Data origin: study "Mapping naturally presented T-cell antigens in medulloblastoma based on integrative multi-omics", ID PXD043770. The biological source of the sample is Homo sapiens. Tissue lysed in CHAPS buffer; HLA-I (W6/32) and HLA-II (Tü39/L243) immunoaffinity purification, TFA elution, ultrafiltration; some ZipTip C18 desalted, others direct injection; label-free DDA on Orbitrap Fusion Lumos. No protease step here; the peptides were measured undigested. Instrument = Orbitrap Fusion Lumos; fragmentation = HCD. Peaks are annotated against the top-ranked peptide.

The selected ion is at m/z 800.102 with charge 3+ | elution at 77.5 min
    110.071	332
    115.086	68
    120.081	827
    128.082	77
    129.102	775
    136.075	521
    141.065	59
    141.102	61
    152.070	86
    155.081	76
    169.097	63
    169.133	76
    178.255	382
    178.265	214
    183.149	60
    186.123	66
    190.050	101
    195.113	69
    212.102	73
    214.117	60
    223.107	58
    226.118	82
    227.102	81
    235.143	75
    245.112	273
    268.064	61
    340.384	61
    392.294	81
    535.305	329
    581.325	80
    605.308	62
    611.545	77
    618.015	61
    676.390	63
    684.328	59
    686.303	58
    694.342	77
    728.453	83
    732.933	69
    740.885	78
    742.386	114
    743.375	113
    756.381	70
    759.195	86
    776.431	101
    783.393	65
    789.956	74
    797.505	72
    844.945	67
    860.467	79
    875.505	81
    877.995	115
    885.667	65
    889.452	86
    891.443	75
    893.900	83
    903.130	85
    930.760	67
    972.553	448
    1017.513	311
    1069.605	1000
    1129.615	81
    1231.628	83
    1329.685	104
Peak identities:
110.071  imm. H
120.081  imm. F
136.075  imm. Y
186.123  internal-VN-28
195.113  internal-PP
214.117  internal-VN
227.102  y2-18
235.143  a2
245.112  y2
535.305  y9(2+)
742.386  b6
776.431  y6
875.505  y7
889.452  b7
972.553  y8
1017.513  b8
1069.605  y9
1329.685  b11
Peptide call: VYQTHIFQVNVPPVIRVYPE, probability 90%
PTMs: none
Monoisotopic mass: 2397.2845 Da
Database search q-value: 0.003
From protein: Follistatin-related protein 5 (FSTL5, Q8N475)
Protein positions: 329-348
Residues the ladder does not order: V1-I6, V9-V11, I15-Y18, P19-E20